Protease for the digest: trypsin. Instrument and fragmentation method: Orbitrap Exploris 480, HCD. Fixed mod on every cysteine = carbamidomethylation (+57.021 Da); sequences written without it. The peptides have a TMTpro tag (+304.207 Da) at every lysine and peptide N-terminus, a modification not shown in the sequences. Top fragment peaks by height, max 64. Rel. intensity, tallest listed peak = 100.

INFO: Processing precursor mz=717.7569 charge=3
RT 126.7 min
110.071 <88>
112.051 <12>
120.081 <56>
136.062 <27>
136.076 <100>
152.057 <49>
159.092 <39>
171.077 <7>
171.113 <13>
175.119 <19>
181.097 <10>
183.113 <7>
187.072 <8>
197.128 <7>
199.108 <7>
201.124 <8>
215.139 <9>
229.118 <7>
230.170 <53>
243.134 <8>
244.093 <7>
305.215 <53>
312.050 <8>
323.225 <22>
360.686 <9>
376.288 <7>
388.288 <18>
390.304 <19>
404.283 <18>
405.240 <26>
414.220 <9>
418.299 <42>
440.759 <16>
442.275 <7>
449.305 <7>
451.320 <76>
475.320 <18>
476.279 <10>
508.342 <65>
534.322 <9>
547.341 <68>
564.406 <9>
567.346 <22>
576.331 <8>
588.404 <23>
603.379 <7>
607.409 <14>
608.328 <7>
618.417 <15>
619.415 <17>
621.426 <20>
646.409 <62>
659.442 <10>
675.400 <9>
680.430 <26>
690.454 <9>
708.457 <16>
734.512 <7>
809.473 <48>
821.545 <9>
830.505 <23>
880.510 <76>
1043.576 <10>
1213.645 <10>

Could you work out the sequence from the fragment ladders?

For precursor m/z 717.7569 and charge 3+: neutral mass 2150.249 Da.

y ladder, read from the C-terminal end, beginning with water plus a proton (19.018):
y1 451.320: +432.302 = K(+304.21)
y2 508.342: +57.022 = G
y3 607.409: +99.067 = V
y4 708.457: +101.048 = T
y5 821.545: +113.088 = L/I
Whole peptide (MH+) minus the last y ion: 1329.71 = an unread stretch

b series (read from the N-terminus; start 1.007, a proton):
b1 404.283: +403.276 = V with the terminal +304.21
b2 567.346: +163.063 = Y
b3 680.430: +113.084 = L/I
b4 809.473: +129.043 = E
b5 880.510: +71.037 = A
b6 1043.576: +163.066 = Y

Joining the ladders at b 1043.576 and y 821.545: 287.14 = a gap (could be M + R, or T + W, in either order)

These steps get as far as VYLEAY<gap 287.14>LTVGK, leaving the gaps open. L = Leu or Ile.

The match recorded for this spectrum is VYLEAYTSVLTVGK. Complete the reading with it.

Gap 287.14 -> TSV (287.148)
The peptide's calculated mass is 2150.248 Da.

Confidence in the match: 99%
Assigned peaks: Imm-Y (136.076), cleaved tag (305.215), a1+ (376.288), b1+ (404.283), y1+ (451.320), y2+ (508.342), b2+ (567.346), y3+ (607.409), b3+ (680.430), y4-H2O+ (690.454), y4+ (708.457), b4+ (809.473), y5+ (821.545), b5+ (880.510), b6+ (1043.576), b8-H2O+ (1213.645)